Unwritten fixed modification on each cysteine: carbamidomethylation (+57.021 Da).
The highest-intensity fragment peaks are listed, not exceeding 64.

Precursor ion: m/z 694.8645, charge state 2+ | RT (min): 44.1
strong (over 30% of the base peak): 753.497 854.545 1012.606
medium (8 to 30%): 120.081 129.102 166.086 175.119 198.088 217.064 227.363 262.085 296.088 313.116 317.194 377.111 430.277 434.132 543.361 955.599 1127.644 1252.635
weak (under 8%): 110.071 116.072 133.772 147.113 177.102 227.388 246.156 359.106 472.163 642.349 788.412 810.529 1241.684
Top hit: M(+15.99)NDGTTPLILAAR
Chance of being right: 99%
Molecular formula: C58H101N17O20S
Calculated mass: 1387.7130 Da
Intensity explained: 72%
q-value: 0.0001
Source protein: Neurogenic locus notch homolog protein 2 (NOTCH2, Q04721)
Residues whose order the peaks leave open: P7-L8
Peaks accounted for: 175.119 [y1], 198.088 [b2-CH4SO], 246.156 [y2], 262.085 [b2], 313.116 [b3-CH4SO], 317.194 [y3], 359.106 [b3-H2O], 377.111 [b3], 430.277 [y4], 434.132 [b4], 543.361 [y5], 753.497 [y7], 854.545 [y8], 955.599 [y9], 1012.606 [y10], 1127.644 [y11], 1241.684 [y12]

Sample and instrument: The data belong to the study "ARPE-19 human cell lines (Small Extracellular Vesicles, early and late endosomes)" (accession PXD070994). The sample was prepared from Homo sapiens. Sample conditions: strain: ARPE-19; material: small extracellular vesicles. Digestion protease: trypsin. Source instrument: Q Exactive HF.